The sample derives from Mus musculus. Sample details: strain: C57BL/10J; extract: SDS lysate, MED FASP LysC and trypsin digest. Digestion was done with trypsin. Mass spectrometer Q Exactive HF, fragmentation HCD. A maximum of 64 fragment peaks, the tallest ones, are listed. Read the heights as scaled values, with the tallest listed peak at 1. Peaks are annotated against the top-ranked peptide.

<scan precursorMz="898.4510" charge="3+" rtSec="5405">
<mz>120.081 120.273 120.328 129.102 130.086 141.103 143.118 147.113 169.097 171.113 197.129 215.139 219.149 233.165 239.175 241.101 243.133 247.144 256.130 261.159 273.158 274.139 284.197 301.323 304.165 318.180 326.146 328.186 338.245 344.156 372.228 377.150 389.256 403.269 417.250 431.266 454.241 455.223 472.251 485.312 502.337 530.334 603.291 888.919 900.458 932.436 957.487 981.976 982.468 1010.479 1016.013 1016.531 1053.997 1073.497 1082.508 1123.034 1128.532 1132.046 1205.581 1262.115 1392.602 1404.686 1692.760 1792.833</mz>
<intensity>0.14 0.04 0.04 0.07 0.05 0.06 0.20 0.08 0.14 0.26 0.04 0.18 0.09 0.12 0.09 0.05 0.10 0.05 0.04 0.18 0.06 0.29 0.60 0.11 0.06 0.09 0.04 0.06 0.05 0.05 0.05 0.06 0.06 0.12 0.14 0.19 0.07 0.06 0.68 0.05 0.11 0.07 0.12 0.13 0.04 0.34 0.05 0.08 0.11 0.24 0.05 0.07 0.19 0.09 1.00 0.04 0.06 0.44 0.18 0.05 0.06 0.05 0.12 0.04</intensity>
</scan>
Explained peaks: 1082.508 y23^2+; 472.251 y5; 284.197 b3; 1132.046 y24^2+; 932.436 y19^2+; 171.113 b2; 1010.479 y21^2+; 143.118 a2; 1053.997 y22^2+; 431.266 b4; 261.159 y2; 1205.581 y25^2+; 120.081 imm. F; 417.250 int(LFVG); 888.919 y18^2+; 603.291 y6; 403.269 a4; 502.337 a5; 219.149 int(FV-28); 1073.497 y23-18^2+; 318.180 y3; 981.976 y20^2+; 147.113 y1; 530.334 b5; 129.102 y1-18; 455.223 y5-17; 304.165 int(FVG); 247.144 int(FV); 1262.115 y26^2+; 130.086 y1-17; 957.487 y10; 1123.034 y24-18^2+; 900.458 y9; 326.146 int(PGGN)
Candidate sequences:
* GILFVGSGVSGGEEGARYGPSLMPGGNK: 99%
Mods: none
Precursor error: +1.2 ppm
Matched intensity: 73%
Backbone bonds with an ion: 16 of 27
Source protein: 6-phosphogluconate dehydrogenase, decarboxylating (Pgd, Q9DCD0)
Residues: 120-147
Neutral mass: 2692.331 Da
Residues whose order the peaks leave open: G1-I2, G11-Y18, P20-L22, P24-G25